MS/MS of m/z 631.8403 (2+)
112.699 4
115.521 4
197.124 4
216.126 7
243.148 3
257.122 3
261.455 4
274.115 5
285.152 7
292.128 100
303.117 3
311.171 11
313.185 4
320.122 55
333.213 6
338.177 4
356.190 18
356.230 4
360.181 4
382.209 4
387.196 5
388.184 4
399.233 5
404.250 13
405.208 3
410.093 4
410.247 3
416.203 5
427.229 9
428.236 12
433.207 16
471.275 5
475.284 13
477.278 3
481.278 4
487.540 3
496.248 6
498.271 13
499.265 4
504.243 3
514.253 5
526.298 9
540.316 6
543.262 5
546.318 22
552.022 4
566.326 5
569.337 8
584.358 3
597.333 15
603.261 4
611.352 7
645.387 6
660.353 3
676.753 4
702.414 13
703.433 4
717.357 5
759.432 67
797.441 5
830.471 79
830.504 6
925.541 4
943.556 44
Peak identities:
y3 +VSK	333.213
y4 +A	404.250
y5 +A	475.284
y6 +A	546.318
y7 +V	645.387
y8 +G	702.414
y9 +G	759.432
y10 +A	830.471
y11 +L	943.556
b2 +(+57.02)-DF	320.122
b3 +L	433.207
b4 +A	504.243
b7 +GGV	717.357
y11-H2O	925.541
b5-H2O	543.262
a2	292.128
a3	405.208
int VAAA	313.185
Candidate sequences:
* (+57.02)-DFLAGGVAAAVSK (60%)
* D(+57.02)FLAGGVAAAVSK (10%)
* anything else (30%)
The site of the modification is ambiguous.

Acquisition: The sample was taken from Homo sapiens. The sample: strain: FreeStyle 293-F; material: cells; treatment: biotinylated GCGR agonist; dose: 1 µM; time: 10 min. Protease: trypsin.